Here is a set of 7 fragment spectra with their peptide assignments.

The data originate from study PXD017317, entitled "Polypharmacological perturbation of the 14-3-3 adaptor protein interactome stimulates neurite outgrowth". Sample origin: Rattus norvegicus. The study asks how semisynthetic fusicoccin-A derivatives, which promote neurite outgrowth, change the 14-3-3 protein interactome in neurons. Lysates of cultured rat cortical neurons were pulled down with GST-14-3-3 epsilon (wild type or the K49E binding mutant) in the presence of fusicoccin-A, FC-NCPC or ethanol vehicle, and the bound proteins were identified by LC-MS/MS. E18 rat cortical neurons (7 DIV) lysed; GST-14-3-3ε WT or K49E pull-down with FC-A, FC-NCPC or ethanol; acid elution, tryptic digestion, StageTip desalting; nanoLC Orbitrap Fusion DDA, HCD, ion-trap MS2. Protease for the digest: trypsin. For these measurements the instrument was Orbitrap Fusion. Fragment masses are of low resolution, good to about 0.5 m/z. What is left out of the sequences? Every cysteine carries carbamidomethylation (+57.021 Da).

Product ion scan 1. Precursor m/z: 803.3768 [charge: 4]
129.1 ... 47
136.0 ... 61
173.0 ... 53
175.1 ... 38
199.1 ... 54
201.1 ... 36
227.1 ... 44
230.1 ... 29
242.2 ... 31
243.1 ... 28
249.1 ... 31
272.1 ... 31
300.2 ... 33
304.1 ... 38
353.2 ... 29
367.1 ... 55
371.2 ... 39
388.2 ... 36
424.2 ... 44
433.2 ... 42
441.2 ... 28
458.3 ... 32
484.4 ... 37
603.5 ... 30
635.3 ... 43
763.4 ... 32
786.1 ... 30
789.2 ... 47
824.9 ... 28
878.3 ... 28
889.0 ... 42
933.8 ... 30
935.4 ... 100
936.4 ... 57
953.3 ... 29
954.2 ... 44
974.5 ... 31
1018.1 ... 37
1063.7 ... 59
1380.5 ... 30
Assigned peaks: 175.1 -> y1, 304.1 -> y2, 433.2 -> y3, 635.3 -> y5, 763.4 -> y6, 878.3 -> y7, 935.4 -> y8, 201.1 -> b2, 458.3 -> b4, 603.5 -> b11++, 789.2 -> b14++, 889.0 -> b16++, 953.3 -> b17++, 1018.1 -> b18++, 441.2 -> b4-NH3, 173.0 -> a2, 936.4 -> y8 M+1
Peptide call: SIEQLKQPGSHLEEAEEELQGDQAMEER
Posterior probability: 0.99

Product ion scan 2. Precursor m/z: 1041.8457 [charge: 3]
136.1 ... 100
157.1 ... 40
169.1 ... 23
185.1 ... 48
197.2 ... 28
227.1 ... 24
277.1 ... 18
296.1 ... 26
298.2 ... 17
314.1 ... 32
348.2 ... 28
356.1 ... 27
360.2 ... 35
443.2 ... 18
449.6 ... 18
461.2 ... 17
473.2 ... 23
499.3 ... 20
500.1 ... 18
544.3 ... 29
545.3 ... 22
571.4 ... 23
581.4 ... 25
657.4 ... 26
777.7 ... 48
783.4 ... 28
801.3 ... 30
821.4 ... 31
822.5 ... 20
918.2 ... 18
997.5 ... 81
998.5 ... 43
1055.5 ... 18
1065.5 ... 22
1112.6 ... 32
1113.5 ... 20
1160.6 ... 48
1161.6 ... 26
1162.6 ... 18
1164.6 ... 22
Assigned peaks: 821.4 -> y7, 1055.5 -> y9, 1112.6 -> y10, 777.7 -> y15++, 185.1 -> b2, 314.1 -> b3, 443.2 -> b4, 571.4 -> b6, 801.3 -> b8, 997.5 -> b10, 499.3 -> b10++, 1160.6 -> b11, 296.1 -> b3-H2O, 783.4 -> b8-H2O, 157.1 -> a2, 136.1 -> imm(Y), 822.5 -> y7 M+1, 998.5 -> b10 M+1, 1161.6 -> b11 M+1
Peptide call: SPEEGAETPVYLALLPSGAEGPHGQFVQDK
Posterior probability: 0.90

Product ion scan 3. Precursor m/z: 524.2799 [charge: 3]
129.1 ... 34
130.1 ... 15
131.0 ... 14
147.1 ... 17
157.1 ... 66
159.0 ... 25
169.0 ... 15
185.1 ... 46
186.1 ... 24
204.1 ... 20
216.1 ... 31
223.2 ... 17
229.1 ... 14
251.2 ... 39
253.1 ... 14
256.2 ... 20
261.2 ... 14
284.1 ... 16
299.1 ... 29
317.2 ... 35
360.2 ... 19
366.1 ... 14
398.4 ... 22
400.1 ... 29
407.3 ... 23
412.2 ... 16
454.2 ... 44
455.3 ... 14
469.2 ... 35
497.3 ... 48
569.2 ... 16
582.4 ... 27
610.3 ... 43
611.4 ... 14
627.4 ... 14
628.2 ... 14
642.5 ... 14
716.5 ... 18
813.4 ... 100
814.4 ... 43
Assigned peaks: 147.1 -> y1, 204.1 -> y2, 317.2 -> y3, 454.2 -> y4, 569.2 -> y5, 716.5 -> y6, 813.4 -> y7, 407.3 -> y7++, 185.1 -> b2, 256.2 -> b3, 157.1 -> a2, 455.3 -> y4 M+1, 814.4 -> y7 M+1
Peptide call: IAASQTSVPFDHLGK
Posterior probability: 0.99

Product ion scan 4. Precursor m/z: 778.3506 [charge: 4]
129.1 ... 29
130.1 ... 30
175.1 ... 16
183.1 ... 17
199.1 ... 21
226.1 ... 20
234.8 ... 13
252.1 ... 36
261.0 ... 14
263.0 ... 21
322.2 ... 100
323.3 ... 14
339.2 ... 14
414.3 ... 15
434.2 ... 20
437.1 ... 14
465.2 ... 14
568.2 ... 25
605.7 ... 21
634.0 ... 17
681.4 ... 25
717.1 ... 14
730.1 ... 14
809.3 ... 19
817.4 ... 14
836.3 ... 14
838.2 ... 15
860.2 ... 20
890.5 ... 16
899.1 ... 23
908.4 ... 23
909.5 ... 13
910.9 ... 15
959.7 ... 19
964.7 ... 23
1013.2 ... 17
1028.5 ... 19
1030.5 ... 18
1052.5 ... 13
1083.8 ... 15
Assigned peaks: 175.1 -> y1, 322.2 -> y2, 437.1 -> y3, 568.2 -> y4, 681.4 -> y5, 809.3 -> y6, 1052.5 -> y8, 890.5 -> y14++, 1083.8 -> y17++, 252.1 -> b2, 908.4 -> b15++, 605.7 -> b15+++, 964.7 -> b16++, 730.1 -> b18+++, 899.1 -> b15-H2O++
Peptide call: HNMCGDTEEEKIRVDIMENQIMDFR
Posterior probability: 0.99

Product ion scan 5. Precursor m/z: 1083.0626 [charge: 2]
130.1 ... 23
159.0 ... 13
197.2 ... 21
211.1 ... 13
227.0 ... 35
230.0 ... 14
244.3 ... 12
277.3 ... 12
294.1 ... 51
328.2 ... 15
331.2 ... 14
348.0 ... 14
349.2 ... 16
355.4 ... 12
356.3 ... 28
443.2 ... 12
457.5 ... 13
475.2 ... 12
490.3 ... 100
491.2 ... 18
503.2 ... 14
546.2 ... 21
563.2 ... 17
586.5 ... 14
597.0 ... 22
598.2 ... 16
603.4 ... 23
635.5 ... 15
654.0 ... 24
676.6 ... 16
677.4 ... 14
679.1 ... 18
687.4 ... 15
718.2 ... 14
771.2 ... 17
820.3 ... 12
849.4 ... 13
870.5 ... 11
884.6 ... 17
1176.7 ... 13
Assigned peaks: 294.1 -> y2, 490.3 -> y4, 603.4 -> y5, 718.2 -> y6, 849.4 -> y7, 1176.7 -> y10, 130.1 -> y1-NH3, 586.5 -> y5-NH3, 491.2 -> y4 M+1
Peptide call: VTPEEFASQITLMDIPVFK
Posterior probability: 0.90

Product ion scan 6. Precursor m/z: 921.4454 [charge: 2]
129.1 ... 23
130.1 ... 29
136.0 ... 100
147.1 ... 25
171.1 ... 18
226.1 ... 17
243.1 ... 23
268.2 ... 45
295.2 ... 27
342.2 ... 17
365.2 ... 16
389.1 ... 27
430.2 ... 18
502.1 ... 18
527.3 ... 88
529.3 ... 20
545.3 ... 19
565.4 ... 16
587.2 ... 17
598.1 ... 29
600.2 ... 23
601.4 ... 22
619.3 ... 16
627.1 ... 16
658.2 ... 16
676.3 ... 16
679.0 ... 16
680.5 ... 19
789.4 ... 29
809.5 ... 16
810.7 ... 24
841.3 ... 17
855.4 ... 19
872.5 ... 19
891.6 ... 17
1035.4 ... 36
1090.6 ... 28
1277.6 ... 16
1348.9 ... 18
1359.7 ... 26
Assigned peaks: 147.1 -> y1, 430.2 -> y4, 527.3 -> y5, 872.5 -> y8, 1035.4 -> y9, 1277.6 -> y11, 565.4 -> b6, 129.1 -> y1-H2O, 130.1 -> y1-NH3, 243.1 -> y2-NH3, 855.4 -> y8-NH3, 789.4 -> b8-H2O, 136.0 -> imm(Y)
Peptide call: SSYGGLNQYNCAPGLLK
Posterior probability: 0.99

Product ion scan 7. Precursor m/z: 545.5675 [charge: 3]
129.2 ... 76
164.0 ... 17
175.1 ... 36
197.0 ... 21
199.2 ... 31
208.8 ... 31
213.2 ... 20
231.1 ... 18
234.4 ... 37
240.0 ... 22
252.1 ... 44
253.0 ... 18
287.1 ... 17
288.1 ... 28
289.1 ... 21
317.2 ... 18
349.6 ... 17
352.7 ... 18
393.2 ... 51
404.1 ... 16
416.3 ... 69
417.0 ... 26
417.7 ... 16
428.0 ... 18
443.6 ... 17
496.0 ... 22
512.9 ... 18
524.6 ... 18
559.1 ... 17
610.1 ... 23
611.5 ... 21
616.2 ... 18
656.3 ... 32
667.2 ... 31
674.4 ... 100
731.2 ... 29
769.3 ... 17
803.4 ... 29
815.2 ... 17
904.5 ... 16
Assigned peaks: 175.1 -> y1, 288.1 -> y2, 416.3 -> y3, 208.8 -> y3++, 674.4 -> y5, 803.4 -> y6, 904.5 -> y7, 252.1 -> b2, 559.1 -> b4, 616.2 -> b5, 731.2 -> b6, 417.0 -> b7++, 815.2 -> b7-NH3
Peptide call: HNM[Oxidation]CGDTEEEKIR
Posterior probability: 0.99